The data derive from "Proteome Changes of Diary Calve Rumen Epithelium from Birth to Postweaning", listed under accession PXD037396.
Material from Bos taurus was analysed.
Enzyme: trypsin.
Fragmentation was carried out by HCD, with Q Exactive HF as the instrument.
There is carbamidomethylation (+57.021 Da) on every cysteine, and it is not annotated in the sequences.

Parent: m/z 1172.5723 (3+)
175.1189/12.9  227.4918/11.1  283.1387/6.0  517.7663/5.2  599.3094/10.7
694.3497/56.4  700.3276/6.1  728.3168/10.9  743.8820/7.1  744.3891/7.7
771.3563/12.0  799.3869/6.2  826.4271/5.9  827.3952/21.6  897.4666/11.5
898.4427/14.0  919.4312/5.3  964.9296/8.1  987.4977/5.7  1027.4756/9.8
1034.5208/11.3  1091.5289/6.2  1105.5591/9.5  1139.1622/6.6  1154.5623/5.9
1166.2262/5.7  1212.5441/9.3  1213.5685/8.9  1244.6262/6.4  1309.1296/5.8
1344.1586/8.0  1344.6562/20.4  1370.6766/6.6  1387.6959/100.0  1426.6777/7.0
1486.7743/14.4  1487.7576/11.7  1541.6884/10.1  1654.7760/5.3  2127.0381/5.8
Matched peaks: b7 728.3168, b8 +V 827.3952, b9 +A 898.4427, b10 +E 1027.4756, b12 +GQ 1212.5441, b14 +TL 1426.6777, b15 +D 1541.6884, b15 2+ 771.3563, b16 +L 1654.7760, b18 2+ +NC 964.9296, a7 700.3276, a8 799.3869, internal GQP 283.1387
Putative peptide: IESSSSHVAEGQTLDLNCLVSGQPHAQVTWHK
Probability correct: 90%
Modified residues: only the fixed ones | Formula: C150H235N45O51S | Monoisotopic mass: 3514.6899 Da | Precursor mass error: +1.5 ppm | Intensity explained: 25% | Bonds covered: 9 of 31 | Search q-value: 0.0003 | Organism: Bos taurus | Neutral mass: 3514.695 Da